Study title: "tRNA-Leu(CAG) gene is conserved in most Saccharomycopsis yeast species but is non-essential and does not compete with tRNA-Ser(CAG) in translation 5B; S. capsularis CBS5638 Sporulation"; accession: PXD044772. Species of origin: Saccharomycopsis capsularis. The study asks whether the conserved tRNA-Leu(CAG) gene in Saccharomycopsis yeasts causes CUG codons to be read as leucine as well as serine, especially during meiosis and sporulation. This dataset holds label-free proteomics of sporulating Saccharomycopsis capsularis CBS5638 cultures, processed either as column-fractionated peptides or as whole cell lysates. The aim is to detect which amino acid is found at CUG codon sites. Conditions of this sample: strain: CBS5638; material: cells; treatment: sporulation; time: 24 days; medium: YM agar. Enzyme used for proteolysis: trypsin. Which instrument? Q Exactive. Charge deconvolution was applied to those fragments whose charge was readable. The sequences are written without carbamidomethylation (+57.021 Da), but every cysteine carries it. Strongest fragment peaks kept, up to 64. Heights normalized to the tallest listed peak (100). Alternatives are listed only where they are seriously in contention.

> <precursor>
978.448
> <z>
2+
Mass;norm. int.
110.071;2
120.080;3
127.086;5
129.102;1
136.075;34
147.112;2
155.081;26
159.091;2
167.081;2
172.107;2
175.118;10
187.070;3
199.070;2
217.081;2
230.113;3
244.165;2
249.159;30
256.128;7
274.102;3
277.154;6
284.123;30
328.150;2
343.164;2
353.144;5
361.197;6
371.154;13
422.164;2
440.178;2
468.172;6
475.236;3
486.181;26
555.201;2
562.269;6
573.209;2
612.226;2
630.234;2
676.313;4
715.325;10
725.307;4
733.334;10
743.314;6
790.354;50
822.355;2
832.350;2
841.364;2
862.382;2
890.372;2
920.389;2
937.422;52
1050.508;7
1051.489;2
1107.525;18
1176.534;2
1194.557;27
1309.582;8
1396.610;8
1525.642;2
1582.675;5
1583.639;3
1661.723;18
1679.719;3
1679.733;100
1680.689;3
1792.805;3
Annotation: y1 +R at 175.118, y2 +W at 361.197, y3 +N at 475.236, y4 +S at 562.269, y5 +N at 676.313, y6 +G at 733.334, y7 +G at 790.354, y8 +F at 937.422, y9 +L at 1050.508, y10 +G at 1107.525, y11 +S at 1194.557, y12 +D at 1309.582, y13 +S at 1396.610, y14 +E at 1525.642, y15 +G at 1582.675, y16 +P at 1679.733, y17 +L at 1792.805, b2 +YL at 277.154, y6-H2O at 715.325, y8-NH3 at 920.389, y11-H2O at 1176.534, y16-H2O at 1661.723, a2 at 249.159, int PG-CO at 127.086, int PG at 155.081, int GE at 187.070, int ES-H2O at 199.070, int ES at 217.081, int GES at 274.102, int PGE at 284.123, int PGES at 371.154, int PGESD at 486.181, int PGESDS at 573.209, immonium F at 120.080, immonium Y at 136.075, immonium W at 159.091
Top candidate: YLPGESDSGLFGGNSNWR
How sure: very strong
Not ruled out: none close
Chemical formula: C86H122N24O29 | Theoretical neutral mass: 1954.8810 Da | Cleavages seen: 17 of 17 | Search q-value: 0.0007 | Source protein: Mannosyl-oligosaccharide glucosidase (DASC09_063490, A0AAV5QVM8) | Residues: 774-791 | Precursor neutral mass: 1954.881 Da